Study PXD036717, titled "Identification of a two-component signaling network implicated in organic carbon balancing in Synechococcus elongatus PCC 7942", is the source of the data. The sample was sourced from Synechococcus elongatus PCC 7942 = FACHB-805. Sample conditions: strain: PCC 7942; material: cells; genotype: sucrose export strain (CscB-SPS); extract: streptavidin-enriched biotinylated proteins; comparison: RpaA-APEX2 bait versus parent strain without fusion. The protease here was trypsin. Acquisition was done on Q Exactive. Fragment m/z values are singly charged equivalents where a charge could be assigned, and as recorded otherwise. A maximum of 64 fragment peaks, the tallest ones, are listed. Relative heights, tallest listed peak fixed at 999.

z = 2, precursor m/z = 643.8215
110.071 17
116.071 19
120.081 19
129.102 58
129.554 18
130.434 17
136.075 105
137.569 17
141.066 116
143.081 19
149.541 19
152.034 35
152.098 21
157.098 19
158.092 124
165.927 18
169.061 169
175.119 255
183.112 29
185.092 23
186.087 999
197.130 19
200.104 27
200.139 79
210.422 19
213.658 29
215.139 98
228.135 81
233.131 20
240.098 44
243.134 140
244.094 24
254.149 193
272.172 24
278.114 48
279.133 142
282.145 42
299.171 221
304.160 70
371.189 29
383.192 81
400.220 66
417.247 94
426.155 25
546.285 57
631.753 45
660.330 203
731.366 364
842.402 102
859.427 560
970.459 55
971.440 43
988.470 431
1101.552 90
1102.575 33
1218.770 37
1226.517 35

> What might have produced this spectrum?
ANLEQANELER - 99%

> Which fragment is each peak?
- a2, 158.092
- b2-NH3, 169.061
- y1, 175.119
- b2, 186.087
- int QA, 200.104
- int NL-CO, 200.139
- int LE-CO, 215.139
- int NL, 228.135
- int LE, 243.134
- int NE, 244.094
- b3-NH3, 282.145
- b3, 299.171
- y2, 304.160
- int LEQ, 371.189
- y3-NH3, 400.220
- y3, 417.247
- y4, 546.285
- y5, 660.330
- y6, 731.366
- y7-NH3, 842.402
- y7, 859.427
- y8-H2O, 970.459
- y8-NH3, 971.440
- y8, 988.470
- y9, 1101.552

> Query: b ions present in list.
b2 and b3.

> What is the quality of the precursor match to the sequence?
The calculated m/z comes out at 643.8204, for an error of +1.7 ppm.

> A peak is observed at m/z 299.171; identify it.
At m/z 299.171 the ion is b3, which denotes the first 3 residues (ANL), charge 1+.